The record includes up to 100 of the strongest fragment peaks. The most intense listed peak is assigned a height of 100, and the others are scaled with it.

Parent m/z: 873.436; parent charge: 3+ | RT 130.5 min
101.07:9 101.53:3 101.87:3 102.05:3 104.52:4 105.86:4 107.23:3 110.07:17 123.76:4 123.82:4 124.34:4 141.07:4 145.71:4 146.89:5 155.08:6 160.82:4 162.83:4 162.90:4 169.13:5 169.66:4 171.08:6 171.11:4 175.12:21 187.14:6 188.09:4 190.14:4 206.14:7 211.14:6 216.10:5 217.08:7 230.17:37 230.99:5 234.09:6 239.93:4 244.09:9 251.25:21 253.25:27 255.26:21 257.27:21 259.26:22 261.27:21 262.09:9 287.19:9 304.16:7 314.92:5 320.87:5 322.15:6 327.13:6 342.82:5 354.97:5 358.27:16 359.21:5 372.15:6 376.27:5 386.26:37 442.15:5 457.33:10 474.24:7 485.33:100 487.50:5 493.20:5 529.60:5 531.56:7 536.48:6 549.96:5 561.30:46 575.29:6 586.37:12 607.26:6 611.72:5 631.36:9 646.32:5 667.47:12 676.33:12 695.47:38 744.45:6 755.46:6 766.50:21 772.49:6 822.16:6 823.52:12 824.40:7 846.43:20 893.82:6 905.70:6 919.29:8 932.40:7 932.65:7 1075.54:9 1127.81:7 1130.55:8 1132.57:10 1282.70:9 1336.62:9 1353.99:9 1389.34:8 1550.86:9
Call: [TMT6plex]-GVVPLAGTDNEC[Carbamidomethyl]TTQGLDGLSER (high)
Modifications: a TMT 6/10/11-plex tag on the N-terminus and carbamidomethylation on C12
Elemental formula: C105[13C]4H181N30[15N]O41S
Matched intensity: 43%
Cleavages seen: 13 of 22
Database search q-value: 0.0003
Order not fixed by the main ion series: P4-L5, T8-E11, C12-T13, T14-Q15, G16-L17, G19-S21
Assigned peaks: imm Q (101.07), imm E (102.05), y(1) (175.12), cleaved tag (230.17), b(1) (287.19), y(2) (304.16), a(2) (358.27), b(2) (386.26), a(3) (457.33), b(3) (485.33), y(5) (561.30), a(5) (667.47), y(6) (676.33), b(5) (695.47), b(6) (766.50), b(7) (823.52), y(8) (846.43), y(10) (1075.54), y(12) (1336.62)

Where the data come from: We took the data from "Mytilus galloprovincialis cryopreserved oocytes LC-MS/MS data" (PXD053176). Sample organism: Mytilus galloprovincialis. Recorded for this sample: material: oocytes; multiplexed conditions: seawater control, DMSO 1.5 M, ethylene glycol 1.5 M, each cryoprotectant with flash freezing or monitored slow freezing; fraction: 3. Cleaved with trypsin. The instrument in this experiment was LTQ Orbitrap Elite.